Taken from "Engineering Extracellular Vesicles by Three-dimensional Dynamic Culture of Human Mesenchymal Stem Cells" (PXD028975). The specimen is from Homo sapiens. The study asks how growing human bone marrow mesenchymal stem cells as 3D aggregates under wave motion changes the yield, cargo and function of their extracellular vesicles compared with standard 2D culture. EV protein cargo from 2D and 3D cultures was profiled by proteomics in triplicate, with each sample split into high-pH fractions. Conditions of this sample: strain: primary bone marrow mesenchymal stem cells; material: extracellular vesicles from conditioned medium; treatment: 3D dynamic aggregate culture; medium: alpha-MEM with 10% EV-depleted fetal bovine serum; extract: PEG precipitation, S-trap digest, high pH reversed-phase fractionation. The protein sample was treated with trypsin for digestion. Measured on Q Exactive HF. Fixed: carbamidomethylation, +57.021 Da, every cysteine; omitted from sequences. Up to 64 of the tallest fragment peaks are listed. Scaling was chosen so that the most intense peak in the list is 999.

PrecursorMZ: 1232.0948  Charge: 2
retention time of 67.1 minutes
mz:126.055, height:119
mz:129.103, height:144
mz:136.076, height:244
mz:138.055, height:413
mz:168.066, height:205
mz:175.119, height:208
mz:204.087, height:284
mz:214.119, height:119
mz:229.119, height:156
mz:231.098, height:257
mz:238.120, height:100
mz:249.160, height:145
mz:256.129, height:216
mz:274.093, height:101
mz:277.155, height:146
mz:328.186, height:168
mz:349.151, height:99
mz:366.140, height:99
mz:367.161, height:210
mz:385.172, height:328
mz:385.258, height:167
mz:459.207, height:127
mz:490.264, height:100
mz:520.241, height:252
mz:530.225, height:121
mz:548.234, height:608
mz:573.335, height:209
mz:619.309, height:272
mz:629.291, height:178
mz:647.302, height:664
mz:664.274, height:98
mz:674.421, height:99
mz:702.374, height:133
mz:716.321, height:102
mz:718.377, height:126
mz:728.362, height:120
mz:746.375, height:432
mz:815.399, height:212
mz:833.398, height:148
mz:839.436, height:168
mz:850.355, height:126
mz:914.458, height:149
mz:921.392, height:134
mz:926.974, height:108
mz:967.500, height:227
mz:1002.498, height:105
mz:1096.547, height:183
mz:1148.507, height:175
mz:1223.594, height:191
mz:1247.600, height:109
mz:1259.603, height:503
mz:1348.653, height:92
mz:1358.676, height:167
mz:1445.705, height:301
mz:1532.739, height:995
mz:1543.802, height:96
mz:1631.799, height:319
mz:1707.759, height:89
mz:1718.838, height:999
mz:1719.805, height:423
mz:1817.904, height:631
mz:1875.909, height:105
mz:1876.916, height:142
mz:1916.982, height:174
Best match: DLVVTEVTEETVNLAWDNEMR (90%)
Mods: none
Monoisotopic mass: 2462.1635 Da
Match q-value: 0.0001
Source protein: Tenascin (TNC, P24821)
Species: Homo sapiens
Stretches of unproven order: D1-L2, V4-V7, T8-E10, N13-L14, D17-M20
Peak assignments: 175.12 y(1) | 229.12 b(2) | 328.19 b(3) | 664.27 y(5) | 850.36 y(6) | 921.39 y(7) | 1148.51 y(9) | 1223.59 precursor-NH3++ | 1247.60 y(10) | 1348.65 y(11) | 1707.76 y(14)